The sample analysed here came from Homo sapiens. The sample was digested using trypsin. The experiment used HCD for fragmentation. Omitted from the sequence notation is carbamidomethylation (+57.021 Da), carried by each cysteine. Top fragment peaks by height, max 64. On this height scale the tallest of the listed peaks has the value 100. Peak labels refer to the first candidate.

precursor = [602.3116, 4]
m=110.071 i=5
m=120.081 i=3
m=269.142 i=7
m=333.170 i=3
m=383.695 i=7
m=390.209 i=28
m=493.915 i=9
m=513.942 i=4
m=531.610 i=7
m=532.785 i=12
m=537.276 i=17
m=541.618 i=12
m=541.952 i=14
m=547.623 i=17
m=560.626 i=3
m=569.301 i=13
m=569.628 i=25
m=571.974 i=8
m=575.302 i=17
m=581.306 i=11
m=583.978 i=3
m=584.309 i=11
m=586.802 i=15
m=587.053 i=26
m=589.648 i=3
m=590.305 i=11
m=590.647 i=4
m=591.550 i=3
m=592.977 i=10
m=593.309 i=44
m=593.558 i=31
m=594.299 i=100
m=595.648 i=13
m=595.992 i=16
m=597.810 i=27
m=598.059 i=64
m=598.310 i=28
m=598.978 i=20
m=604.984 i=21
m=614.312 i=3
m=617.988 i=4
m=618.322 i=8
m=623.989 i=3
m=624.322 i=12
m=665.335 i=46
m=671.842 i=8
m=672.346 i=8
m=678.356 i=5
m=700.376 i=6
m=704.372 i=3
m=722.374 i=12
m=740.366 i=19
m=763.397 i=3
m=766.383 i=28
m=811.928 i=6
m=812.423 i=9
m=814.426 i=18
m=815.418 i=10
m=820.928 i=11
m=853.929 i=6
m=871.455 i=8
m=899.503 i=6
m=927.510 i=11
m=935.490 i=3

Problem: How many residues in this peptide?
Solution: 21 residues long.

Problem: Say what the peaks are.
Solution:
y3 +SQR: 390.209
y4 +F: 537.276
y4(2+): 269.142
y5 +G: 594.299
y6 +A: 665.335
y6(2+): 333.170
y7 +T: 766.383
y7(2+): 383.695
y11(2+): 590.305
y12(2+) +Y: 671.842
y13(2+) +H: 740.366
y13(3+): 493.915
y14(3+) +I: 531.610
y15(2+) +N: 853.929
y15(3+): 569.628
b6: 700.376
b7 +N: 814.426
b8 +I: 927.510
b9(2+) +H: 532.785
b10(2+) +Y: 614.312
b11(2+) +K: 678.356
b13(3+) +SP: 513.942
b14(2+) +T: 820.928
b14(3+): 547.623
b15(2+) +T: 871.455
b15(3+): 581.306
b16(3+) +A: 604.984
b17(2+) +G: 935.490
b17(3+): 623.989
b14-18(2+): 811.928
b14-17(2+): 812.423
a8: 899.503
prec-18(4+): 597.810
prec-17(4+): 598.059
imm H: 110.071
imm F: 120.081
prec-17(4+)+i: 598.310
y12(2+)+i: 672.346

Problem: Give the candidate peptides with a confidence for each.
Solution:
- RPYPSVNIHYKSPTTAGFSQR, probability 99%